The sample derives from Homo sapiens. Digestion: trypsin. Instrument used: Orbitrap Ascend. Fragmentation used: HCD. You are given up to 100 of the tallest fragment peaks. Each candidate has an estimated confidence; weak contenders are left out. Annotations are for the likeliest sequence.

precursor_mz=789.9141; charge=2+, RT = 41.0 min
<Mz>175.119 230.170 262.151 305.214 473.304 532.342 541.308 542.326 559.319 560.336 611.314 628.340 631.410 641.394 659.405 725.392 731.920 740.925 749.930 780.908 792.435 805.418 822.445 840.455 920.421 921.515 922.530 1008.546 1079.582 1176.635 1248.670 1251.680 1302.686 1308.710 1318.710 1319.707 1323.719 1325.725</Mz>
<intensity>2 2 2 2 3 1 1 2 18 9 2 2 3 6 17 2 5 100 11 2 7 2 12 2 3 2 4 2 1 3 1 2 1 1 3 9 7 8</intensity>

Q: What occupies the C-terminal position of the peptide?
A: Residue: arginine (R).

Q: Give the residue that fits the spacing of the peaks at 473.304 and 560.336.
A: A residue mass of 87.032, that of serine (S), matches the observed gap of 87.032.

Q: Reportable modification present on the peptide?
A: Yes, it bears a TMTpro tag on the N-terminus and phosphorylation on S7.

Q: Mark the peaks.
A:
m/z 175.119: y1
m/z 262.151: y2
m/z 559.319: y5
m/z 920.421: y8
m/z 473.304: b2
m/z 560.336: b3
m/z 659.405: b4
m/z 541.308: y5-H2O
m/z 628.340: y6-H3PO4
m/z 725.392: y7-H3PO4
m/z 822.445: y8-H3PO4
m/z 921.515: y9-H3PO4
m/z 1008.546: y10-H3PO4
m/z 1079.582: y11-H3PO4
m/z 542.326: b3-H2O
m/z 641.394: b4-H2O
m/z 922.530: b7-H3PO4
m/z 532.342: a3
m/z 631.410: a4
m/z 740.925: prec-H3PO4++
m/z 780.908: prec-H2O++
m/z 305.214: cleaved tag

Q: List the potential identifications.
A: [+304.2071]-PASVPPS[+79.9663]PSLSR, secure, 98%

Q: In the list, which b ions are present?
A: b2, b3 and b4.

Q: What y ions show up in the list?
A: y1, y2, y5 and y8.

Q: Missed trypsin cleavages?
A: It has none.